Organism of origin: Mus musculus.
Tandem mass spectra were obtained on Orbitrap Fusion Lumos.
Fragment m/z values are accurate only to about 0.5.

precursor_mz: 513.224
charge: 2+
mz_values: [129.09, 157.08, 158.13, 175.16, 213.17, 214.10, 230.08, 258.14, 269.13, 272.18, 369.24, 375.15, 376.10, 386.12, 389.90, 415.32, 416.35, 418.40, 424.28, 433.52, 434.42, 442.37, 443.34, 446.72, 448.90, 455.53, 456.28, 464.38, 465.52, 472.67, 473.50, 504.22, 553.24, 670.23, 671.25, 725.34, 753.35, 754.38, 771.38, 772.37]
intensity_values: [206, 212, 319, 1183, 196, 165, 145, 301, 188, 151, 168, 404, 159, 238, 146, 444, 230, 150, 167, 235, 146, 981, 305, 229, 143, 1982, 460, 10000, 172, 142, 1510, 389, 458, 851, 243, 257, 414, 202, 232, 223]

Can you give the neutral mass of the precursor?
Neutral mass: 1024.433 Da; formula: (m/z − 1.00728) × 2.

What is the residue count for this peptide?
Its length is 8 residues.

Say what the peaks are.
y1+ +R 175.16, y3+ +AE 375.15, b2+ +RT 258.14, y1-H2O+ 157.08, y1-NH3+ 158.13, y6-H3PO4+ 670.23, y7-H3PO4+ 771.38, y7-H3PO4++ 386.12, b4-H3PO4+ 424.28, b5-H3PO4+ 553.24, b7-H3PO4+ 753.35, a1+ 129.09, parent-H3PO4++ 464.38, b7-H3PO4+ iso1 754.38

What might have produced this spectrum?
{"RTPS(ph)EAER": "high, 90%", "RT(ph)PSEAER": "very low, 10%"}
Localization is not certain.

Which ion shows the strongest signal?
m/z 464.38, ion parent-H3PO4++, the whole peptide after loss of phosphoric acid.

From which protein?
Numb-like protein (Numbl, O08919), residues 408 to 415.

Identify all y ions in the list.
y1 and y3.

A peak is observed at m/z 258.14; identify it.
The peak at m/z 258.14 is b2+: the first 2 residues (RT), charge 1+.